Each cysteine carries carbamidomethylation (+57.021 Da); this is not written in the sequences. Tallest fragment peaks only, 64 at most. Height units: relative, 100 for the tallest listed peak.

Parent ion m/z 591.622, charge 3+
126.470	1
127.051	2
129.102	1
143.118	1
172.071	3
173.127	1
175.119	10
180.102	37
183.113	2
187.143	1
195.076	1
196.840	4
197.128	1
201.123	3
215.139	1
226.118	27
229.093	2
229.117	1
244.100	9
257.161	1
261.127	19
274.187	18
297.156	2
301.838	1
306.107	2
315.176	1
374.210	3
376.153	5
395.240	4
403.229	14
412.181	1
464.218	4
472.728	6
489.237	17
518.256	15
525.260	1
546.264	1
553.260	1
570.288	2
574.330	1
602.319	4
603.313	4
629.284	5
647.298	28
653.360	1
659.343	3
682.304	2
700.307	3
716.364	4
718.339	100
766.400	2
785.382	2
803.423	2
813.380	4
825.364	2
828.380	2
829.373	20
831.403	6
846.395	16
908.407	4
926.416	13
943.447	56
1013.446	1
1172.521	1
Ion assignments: 175.119 = y1+ +R | 274.187 = y2+ +V | 403.229 = y3+ +E | 518.256 = y4+ +D | 647.298 = y5+ +E | 718.339 = y6+ +A | 846.395 = y7+ +Q | 943.447 = y8+ +P | 261.127 = b2+ +LM(+15.99) | 374.210 = b3+ +I | 489.237 = b4+ +D | 602.319 = b5+ +L | 659.343 = b6+ +G | 716.364 = b7+ +G | 257.161 = y2-NH3+ | 629.284 = y5-H2O+ | 828.380 = y7-H2O+ | 829.373 = y7-NH3+ | 926.416 = y8-NH3+ | 197.128 = b2-CH4SO+ | 813.380 = b8-NH3+ | 574.330 = a5+ | 570.288 = precursor-CH4SO+++ | 172.071 = GN internal | 201.123 = ID-CO internal | 226.118 = PQ internal | 229.093 = GGN internal | 229.117 = ID internal | 297.156 = PQA internal | 376.153 = M(+15.99)ID internal
Leading candidate: LM(+15.99)IDLGGNPQAEDEVR
How sure: confident, 99%
Modified residues: oxidation on M2
Monoisotopic mass: 1771.8411 Da
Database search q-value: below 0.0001
Residues the ladder does not order: L1-M2

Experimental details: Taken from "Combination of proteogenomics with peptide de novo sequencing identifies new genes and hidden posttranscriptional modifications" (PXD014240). Taxon: Sordaria macrospora. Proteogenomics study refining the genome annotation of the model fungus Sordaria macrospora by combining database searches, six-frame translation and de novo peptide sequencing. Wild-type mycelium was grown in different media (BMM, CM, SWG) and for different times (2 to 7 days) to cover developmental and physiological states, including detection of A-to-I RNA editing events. Sample details: strain: R19027 (wild type); genotype: wild type; genome: PRJNA391581; material: mycelium; time: 7 days; medium: BMM liquid medium; method: trypsin digestion, pH 8. Peptides were produced with trypsin as the protease.